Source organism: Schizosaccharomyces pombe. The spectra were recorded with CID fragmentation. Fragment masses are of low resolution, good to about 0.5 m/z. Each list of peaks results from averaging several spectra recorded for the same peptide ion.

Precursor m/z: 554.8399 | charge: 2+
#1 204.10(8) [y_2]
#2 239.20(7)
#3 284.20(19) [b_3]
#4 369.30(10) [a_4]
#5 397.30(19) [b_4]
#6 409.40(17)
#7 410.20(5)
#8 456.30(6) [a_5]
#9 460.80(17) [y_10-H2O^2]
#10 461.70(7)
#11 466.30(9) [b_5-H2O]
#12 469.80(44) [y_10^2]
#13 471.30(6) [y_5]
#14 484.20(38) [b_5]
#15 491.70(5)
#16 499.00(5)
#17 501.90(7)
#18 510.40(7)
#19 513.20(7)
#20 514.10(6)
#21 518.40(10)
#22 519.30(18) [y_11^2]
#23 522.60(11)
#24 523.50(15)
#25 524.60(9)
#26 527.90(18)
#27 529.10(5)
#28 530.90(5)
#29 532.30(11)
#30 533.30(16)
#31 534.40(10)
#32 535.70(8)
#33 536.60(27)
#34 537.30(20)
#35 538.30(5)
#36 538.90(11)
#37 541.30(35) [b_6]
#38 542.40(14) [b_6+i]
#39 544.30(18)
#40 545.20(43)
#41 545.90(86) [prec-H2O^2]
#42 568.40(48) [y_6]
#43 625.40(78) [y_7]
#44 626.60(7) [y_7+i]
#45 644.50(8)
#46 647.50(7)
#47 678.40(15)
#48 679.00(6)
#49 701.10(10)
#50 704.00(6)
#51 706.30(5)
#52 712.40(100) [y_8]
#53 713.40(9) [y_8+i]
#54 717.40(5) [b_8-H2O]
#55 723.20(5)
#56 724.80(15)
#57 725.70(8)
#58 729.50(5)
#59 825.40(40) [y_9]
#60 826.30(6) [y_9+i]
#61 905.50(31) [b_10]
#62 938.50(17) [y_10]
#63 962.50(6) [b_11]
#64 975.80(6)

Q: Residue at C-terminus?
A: Lysine, written K.

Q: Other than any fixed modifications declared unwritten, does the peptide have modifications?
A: No, there is none to report.

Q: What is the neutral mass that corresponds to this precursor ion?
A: A neutral mass of 1107.665 Da follows from (m/z − 1.00728) × 2.

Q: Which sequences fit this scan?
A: {"AVLLSGPPGIGK": "almost certain, 99%"}

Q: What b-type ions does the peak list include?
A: b3, b4, b5, b6, b10 and b11.

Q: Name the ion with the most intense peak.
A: The ion observed at m/z 712.40 is y_8. It represents the last 8 residues (SGPPGIGK), charge 1+.

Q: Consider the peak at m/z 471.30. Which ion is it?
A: Ion: y_5. m/z: 471.30. Corresponds to the last 5 residues (PGIGK), charge 1+.

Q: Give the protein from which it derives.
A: Replication factor C subunit 1 (rfc1, O60182), residues 411 to 422.